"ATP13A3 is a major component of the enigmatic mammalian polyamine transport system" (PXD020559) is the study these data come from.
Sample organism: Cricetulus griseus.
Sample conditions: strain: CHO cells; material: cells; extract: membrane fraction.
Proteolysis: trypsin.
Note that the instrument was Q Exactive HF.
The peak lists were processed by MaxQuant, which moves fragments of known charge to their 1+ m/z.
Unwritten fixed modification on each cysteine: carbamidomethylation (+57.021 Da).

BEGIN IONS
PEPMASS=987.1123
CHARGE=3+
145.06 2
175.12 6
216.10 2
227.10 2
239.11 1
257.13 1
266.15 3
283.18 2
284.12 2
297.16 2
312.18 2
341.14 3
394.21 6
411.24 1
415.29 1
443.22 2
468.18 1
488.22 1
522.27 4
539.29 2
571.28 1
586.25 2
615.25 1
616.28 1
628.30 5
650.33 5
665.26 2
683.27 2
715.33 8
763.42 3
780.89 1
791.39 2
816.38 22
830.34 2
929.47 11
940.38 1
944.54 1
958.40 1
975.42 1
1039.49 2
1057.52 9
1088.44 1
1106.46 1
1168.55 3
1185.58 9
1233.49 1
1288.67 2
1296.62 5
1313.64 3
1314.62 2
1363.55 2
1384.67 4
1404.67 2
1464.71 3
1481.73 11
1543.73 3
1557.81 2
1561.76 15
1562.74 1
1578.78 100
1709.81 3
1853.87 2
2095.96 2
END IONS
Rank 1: SGASGPENFQMGSMPPAQQQITSGQMHR, near certain, 99%
Modifications: none | Molecular formula: C121H191N39O42S3 | Monoisotopic mass: 2958.3171 Da | Intensity explained: 90% | Cleavages seen: 20 of 27 | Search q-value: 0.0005 | Observed mass: 2958.315 Da | Order not fixed by the main ion series: S1-G2, S4-E7, N8-Q10, G12-S13
Labelled peaks:
b2 145.06
y1 175.12
b3 216.10
int. PE 227.10
int. QQ 257.13
int. PPA 266.15
int. GPE 284.12
int. PAQ 297.16
y2 312.18
int. PEN 341.14
int. PPAQ 394.21
y3 443.22
int. PENF 488.22
int. PPAQQ 522.27
y4 571.28
b7 586.25
int. PENFQ 616.28
y5 628.30
int. PPAQQQ 650.33
y6 715.33
y14-H2O^2+ 780.89
y7 816.38
b9-NH3 830.34
y8 929.47
b10-NH3 958.40
b10 975.42
y9 1057.52
b11-H2O 1088.44
b11 1106.46
y10-NH3 1168.55
y10 1185.58
b13-NH3 1233.49
y11-NH3 1296.62
y11 1313.64
b14-H2O 1363.55
y12 1384.67
y13-NH3 1464.71
y13 1481.73
y14-NH3 1561.76
y14 1578.78
y15 1709.81
y17 1853.87
y19-NH3 2095.96